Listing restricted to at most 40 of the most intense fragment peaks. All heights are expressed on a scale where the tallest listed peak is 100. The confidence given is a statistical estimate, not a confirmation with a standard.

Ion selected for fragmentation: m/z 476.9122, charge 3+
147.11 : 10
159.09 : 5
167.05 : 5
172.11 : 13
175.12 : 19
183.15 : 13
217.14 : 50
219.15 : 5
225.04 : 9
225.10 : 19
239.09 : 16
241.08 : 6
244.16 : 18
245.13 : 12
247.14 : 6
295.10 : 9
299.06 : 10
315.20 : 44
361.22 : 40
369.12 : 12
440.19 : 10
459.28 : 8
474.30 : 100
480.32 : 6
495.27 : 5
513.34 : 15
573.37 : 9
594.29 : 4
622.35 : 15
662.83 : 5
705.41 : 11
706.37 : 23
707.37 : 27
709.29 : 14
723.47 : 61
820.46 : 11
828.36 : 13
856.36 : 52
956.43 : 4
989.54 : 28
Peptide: SQSHPGDFVLSVR
Estimated confidence: confident, 99%
Modified residues: none | Molecular formula: C62H97N19O20 | Monoisotopic mass: 1427.7157 Da | Precursor mass error: -0.7 ppm | Share of listed intensity explained: 40% | Bonds covered: 6 of 12 | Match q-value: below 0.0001 | Protein match: Tyrosine-protein phosphatase non-receptor type 11 (PTPN11, Q06124) | Protein positions: 140-152 | Species: Homo sapiens | Neutral mass: 1427.715 Da | Cleavage: one end was not made by the enzyme | Order not fixed by the main ion series: S1-H4, P5-D7, S11-V12
Labelled peaks: y1 at 175.12, y3 at 361.22, y4 at 474.30, y5 at 573.37, y9 at 989.54, y9^2 at 495.27, b4 at 440.19, b7 at 709.29, b8 at 856.36, y12-NH3^2 at 662.83, a8 at 828.36

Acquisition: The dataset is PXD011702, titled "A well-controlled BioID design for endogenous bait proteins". Source organism: Homo sapiens. The study develops a BioID proximity-labelling design for endogenous p53 in which a T2A-BirA* module is knocked into the TP53 locus and a base editor converts T2A cleavage into a p53-BirA* fusion, giving isogenic control and bait populations. Endogenous-design samples are compared with forced overexpression of p53-BirA* and parental controls by label-free quantification after doxorubicin treatment, in biological triplicate. The sample: strain: HCT116; material: cells; treatment: doxorubicin and biotin; dose: doxorubicin 1 µM; biotin 50 µM; time: 24 h; medium: McCoy's 5A with dialyzed FBS; extract: streptavidin enrichment of biotinylated proteins. The proteins were cleaved with trypsin. Spectra were acquired on Q Exactive. Where isotope peaks gave a fragment's charge, it was converted to its singly charged m/z.